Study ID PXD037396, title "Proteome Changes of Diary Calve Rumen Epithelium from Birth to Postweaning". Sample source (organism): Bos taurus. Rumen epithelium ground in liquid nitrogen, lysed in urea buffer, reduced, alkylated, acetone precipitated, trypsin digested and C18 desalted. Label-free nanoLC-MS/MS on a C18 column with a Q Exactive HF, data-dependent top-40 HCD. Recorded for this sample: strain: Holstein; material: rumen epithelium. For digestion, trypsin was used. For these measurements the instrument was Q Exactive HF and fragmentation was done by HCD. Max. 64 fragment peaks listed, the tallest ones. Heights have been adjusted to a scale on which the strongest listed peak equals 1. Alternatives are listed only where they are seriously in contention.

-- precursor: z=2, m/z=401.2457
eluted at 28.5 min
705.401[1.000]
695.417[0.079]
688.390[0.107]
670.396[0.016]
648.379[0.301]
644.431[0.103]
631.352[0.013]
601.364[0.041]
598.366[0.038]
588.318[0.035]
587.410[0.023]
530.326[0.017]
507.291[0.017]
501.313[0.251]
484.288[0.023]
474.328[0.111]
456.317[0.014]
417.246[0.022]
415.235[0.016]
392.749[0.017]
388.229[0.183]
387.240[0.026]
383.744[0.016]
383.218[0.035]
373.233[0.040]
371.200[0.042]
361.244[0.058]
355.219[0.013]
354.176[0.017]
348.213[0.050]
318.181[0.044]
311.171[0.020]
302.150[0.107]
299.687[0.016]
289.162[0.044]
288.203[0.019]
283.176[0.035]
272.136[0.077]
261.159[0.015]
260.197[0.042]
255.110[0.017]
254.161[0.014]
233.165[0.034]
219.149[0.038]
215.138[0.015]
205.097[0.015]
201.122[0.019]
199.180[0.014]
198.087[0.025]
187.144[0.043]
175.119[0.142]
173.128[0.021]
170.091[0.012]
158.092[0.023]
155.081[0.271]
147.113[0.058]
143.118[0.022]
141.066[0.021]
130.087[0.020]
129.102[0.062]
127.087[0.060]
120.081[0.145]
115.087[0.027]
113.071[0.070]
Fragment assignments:
158.092,y1-NH3
173.128,a2
175.119,y1
201.122,b2
288.203,y2
417.246,y3
530.326,y4
601.364,y5
670.396,y6-H2O
688.390,y6
ID: LSALELR, 90%
PTMs: none
Matched intensity: 10%
Cleavages seen: 6 of 6
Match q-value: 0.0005
Observed mass: 800.477 Da
Residues the ladder does not order: none